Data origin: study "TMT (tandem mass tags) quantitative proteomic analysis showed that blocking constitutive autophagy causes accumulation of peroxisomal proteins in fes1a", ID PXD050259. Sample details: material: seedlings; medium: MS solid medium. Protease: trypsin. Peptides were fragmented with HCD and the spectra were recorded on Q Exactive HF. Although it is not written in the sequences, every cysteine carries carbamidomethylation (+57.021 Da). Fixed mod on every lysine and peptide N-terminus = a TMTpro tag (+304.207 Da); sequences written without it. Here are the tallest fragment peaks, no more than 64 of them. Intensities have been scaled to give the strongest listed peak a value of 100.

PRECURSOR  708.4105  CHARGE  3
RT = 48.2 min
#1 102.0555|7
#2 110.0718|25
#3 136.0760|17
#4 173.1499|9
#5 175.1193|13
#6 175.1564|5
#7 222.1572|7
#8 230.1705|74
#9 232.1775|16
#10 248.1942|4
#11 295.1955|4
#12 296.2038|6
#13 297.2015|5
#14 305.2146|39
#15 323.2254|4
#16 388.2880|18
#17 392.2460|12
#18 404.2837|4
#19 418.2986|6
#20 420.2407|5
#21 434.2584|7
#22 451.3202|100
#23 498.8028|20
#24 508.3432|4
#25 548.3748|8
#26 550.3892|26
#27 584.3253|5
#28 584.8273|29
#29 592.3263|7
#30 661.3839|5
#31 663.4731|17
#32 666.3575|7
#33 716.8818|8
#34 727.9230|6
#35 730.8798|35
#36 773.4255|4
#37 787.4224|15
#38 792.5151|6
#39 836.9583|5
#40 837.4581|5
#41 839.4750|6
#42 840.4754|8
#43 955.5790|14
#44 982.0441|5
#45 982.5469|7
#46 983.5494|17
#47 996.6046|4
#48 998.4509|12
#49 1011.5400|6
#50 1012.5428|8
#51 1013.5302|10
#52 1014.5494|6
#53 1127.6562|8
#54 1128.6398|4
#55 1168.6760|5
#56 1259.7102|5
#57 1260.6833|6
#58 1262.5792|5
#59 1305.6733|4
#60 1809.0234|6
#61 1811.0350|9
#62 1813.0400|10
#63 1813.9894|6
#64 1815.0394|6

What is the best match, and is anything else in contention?
SKGDGDYELVK
Confidence: secure

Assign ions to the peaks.
102.0555 → imm. E
136.0760 → imm. Y
305.2146 → intact tag
392.2460 → b1
451.3202 → y1
498.8028 → b4++
550.3892 → y2
584.8273 → b6++
663.4731 → y3
666.3575 → b7++
730.8798 → b8++
787.4224 → b9++
792.5151 → y4
836.9583 → b10++
837.4581 → b10++ M+1
955.5790 → y5
996.6046 → b4